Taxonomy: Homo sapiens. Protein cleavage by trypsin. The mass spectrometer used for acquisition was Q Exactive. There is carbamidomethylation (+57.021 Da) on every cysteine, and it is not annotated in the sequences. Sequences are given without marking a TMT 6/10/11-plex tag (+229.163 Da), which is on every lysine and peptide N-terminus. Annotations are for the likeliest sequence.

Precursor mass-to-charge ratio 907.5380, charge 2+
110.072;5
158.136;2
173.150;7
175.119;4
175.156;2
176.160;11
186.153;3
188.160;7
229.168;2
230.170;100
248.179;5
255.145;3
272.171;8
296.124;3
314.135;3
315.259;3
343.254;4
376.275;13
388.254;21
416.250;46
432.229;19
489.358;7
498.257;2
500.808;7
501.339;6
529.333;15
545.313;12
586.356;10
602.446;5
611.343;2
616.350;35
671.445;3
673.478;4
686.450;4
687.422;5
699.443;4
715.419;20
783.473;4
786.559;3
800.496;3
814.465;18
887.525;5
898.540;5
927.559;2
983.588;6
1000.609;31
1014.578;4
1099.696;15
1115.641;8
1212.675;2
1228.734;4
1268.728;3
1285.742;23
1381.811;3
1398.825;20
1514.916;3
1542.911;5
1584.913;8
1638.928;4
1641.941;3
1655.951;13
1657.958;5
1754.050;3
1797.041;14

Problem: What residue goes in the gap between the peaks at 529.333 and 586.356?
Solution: Taking the difference yields 57.023, in agreement with glycine (G), residue mass 57.021.

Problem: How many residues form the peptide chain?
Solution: It contains 12 residues.

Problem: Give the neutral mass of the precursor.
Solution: 1813.061 Da, found by subtracting 1.00728 from the m/z and multiplying the difference by 2.

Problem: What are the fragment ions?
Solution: y1 175.119 | y2 272.171 | y4 686.450 | y5 800.496 | y6 887.525 | y7 1000.609 | y7++ 500.808 | y8 1115.641 | y10 1285.742 | y11 1398.825 | b1 416.250 | b2 529.333 | b3 586.356 | b4 699.443 | b5 814.465 | b6 927.559 | b7 1014.578 | b10 1542.911 | y2-NH3 255.145 | y5-NH3 783.473 | y7-NH3 983.588 | y11-NH3 1381.811 | a1 388.254 | a2 501.339 | a4 671.445 | a10 1514.916 | p-H2O++ 898.540 | tag ion 230.170

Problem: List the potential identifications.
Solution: WIGLDLSNGKPR
ID confidence: 0.99

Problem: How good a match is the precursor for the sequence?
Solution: The m/z calculates to 907.5381, so the error is -0.1 ppm.

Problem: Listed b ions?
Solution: b1, b2, b3, b4, b5, b6, b7 and b10.

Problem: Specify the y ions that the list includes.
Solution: y1, y2, y4, y5, y6, y7, y8, y10 and y11.